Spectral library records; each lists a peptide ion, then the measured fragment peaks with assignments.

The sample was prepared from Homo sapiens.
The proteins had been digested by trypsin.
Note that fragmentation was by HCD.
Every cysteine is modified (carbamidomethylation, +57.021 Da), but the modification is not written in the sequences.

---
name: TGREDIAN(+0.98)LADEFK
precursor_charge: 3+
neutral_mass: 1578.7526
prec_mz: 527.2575
mzs: [102.055,104.053,120.081,129.102,130.065,130.086,133.043,133.061,136.076,141.065,143.117,144.080,147.113,156.077,157.133,159.077,159.091,170.059,173.129,185.128,187.070,201.123,217.081,227.102,229.118,245.075,280.126,284.176,294.179,300.155,312.167,313.667,316.114,322.671,336.667,349.183,358.187,361.688,362.186,384.186,405.212,423.222,429.700,515.797,538.248,541.231,551.243,555.754,559.246,566.312,568.292,571.280,604.276,609.286,616.840,630.284,672.332,722.371,723.365,743.361,819.386,837.395,858.392,908.433]
intensities: [0.246,0.058,0.642,0.561,0.299,0.361,0.056,0.068,0.437,0.056,0.068,0.082,0.584,0.064,0.071,0.067,0.302,0.068,0.322,0.137,0.231,0.445,0.067,0.082,0.248,0.133,0.227,0.347,0.424,0.075,0.064,0.057,0.271,0.644,0.084,0.067,0.192,0.059,0.155,0.063,0.183,0.066,0.183,0.058,0.407,0.086,0.056,0.577,1.000,0.063,0.066,0.057,0.182,0.799,0.162,0.153,0.604,0.385,0.309,0.182,0.068,0.664,0.748,0.173]
assignment: ["immonium E",null,"immonium F","y1-H2O",null,"y1-NH3",null,null,null,"b2-H2O",null,null,"y1",null,"IA-CO internal","b2",null,null,null,"IA internal","AN(+0.98) internal","DI-CO internal","ED-CO internal",null,"DI internal","ED internal","b5++",null,"y2","DIA internal",null,null,"ADE internal",null,"b6++",null,null,"y6++",null,null,"y3-H2O","y3","b8++",null,"y4","b5-H2O",null,null,"b5",null,null,null,null,"y5",null,null,"b6","y6",null,"b7","y7-H2O","y7","b8","y8"]
Confidence: 0.99

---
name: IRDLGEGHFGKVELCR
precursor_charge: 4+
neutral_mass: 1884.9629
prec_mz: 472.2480
mzs: [101.071,102.055,110.071,111.044,120.081,129.102,130.086,133.086,136.076,142.122,143.117,147.112,151.097,156.077,174.113,175.119,187.144,195.122,201.123,215.139,249.160,302.383,305.159,328.221,335.149,364.731,367.197,382.533,385.217,401.541,411.223,425.729,427.854,427.909,431.237,437.237,437.861,439.728,448.234,453.208,455.249,457.761,463.763,464.251,465.878,467.745,467.997,504.769,541.771,555.325,577.278,590.977,601.814,605.818,616.272,672.402,676.349,680.363,684.369,729.357,741.389,743.430,767.389,816.416]
intensities: [0.065,0.035,0.096,0.042,0.058,0.161,0.032,0.067,0.056,0.030,0.030,0.040,0.050,0.037,0.053,0.155,1.000,0.040,0.028,0.338,0.037,0.034,0.045,0.042,0.052,0.057,0.054,0.070,0.029,0.092,0.069,0.072,0.053,0.028,0.057,0.045,0.093,0.071,0.135,0.132,0.738,0.073,0.042,0.039,0.105,0.073,0.058,0.118,0.048,0.047,0.121,0.080,0.029,0.071,0.327,0.060,0.053,0.027,0.059,0.997,0.076,0.034,0.041,0.031]
assignment: [null,"immonium E","immonium H",null,"immonium F",null,null,null,null,null,null,null,null,null,null,"y1",null,null,null,null,null,null,null,null,"y2",null,null,"y9+++","b3","y10+++",null,null,null,null,"y7++","b12+++",null,"b8++","y3",null,null,null,null,null,null,"p-H2O++++","p-NH3++++","y8++","b10++","b5","y4",null,"y10++","b11++",null,null,"y5",null,"b6",null,"b7",null,null,null]
Confidence: 0.99

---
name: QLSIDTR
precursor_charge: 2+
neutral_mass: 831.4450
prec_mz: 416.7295
mzs: [110.072,112.296,120.081,129.066,129.102,141.066,155.118,158.092,171.149,173.128,175.119,196.144,197.128,201.123,208.189,214.155,224.139,225.123,229.117,232.141,242.150,258.153,259.139,276.166,303.212,311.172,336.949,379.233,391.193,398.722,407.725,424.260,504.273,539.284,591.308,602.324,704.391,706.859,729.292]
intensities: [0.017,0.016,0.013,0.015,0.015,0.014,0.019,0.019,0.022,0.122,0.112,0.251,0.141,0.130,0.010,0.074,0.111,0.043,0.014,0.020,0.010,0.011,0.027,1.000,0.024,0.021,0.010,0.057,0.205,0.018,0.047,0.020,0.048,0.106,0.248,0.019,0.018,0.015,0.015]
assignment: [null,null,null,null,null,null,null,"y1-NH3",null,"LS-CO internal","y1",null,null,"LS internal",null,"a2","b2-H2O","b2-NH3","ID internal",null,"b2","y2-H2O","y2-NH3","y2",null,"b3-H2O",null,null,"y3",null,"p-H2O++","b4-H2O","y4","b5-H2O","y5",null,"y6",null,null]
Confidence: 0.99